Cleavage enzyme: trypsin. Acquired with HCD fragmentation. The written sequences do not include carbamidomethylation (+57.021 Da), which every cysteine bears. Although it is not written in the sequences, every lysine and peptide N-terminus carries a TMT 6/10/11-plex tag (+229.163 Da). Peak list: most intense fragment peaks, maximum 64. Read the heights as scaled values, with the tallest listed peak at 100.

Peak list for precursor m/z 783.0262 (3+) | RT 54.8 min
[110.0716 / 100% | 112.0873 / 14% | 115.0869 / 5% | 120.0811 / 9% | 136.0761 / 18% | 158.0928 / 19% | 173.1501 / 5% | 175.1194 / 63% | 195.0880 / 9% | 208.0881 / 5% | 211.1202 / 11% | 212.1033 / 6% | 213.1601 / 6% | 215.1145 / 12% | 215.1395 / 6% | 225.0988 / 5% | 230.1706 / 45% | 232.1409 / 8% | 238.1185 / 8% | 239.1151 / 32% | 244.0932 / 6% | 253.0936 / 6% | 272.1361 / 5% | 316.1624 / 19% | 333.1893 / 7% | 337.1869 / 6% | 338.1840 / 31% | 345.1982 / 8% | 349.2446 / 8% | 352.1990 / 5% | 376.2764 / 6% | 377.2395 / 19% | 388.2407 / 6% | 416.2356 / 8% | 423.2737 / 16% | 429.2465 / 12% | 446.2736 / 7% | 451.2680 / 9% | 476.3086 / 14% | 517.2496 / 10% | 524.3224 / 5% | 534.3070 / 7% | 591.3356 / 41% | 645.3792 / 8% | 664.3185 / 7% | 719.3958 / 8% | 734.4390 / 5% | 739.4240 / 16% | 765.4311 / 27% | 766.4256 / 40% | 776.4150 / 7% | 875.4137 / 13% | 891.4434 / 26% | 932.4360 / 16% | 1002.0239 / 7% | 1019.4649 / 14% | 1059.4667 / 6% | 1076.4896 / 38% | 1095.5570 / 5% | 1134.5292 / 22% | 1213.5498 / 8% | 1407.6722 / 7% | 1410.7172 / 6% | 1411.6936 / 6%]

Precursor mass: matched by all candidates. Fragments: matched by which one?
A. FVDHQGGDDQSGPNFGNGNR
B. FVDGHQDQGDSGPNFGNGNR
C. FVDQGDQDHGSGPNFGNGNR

The answer is FVDQGDQDHGSGPNFGNGNR, option C.

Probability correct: 0.99
Peak identities: Imm-H (110.0716), y1 (175.1194), whole tag (230.1706), b3 (591.3356), y11 (1076.4896), b6 (891.4434), b8 (1134.5292), y1-NH3 (158.0928), b1 (377.2395), y9 (932.4360), b2 (476.3086), Imm-R-NH3 (112.0873), y10 (1019.4649), y8 (875.4137), y5 (517.2496), Imm-F (120.0811), internal HG (195.0880), b4 (719.3958), a1 (349.2446), y12 (1213.5498), y6 (664.3185), b5 (776.4150), internal PN (212.1033), y11-NH3 (1059.4667), internal DH (253.0936), internal DQ (244.0932), internal DH-CO (225.0988), y2-NH3 (272.1361)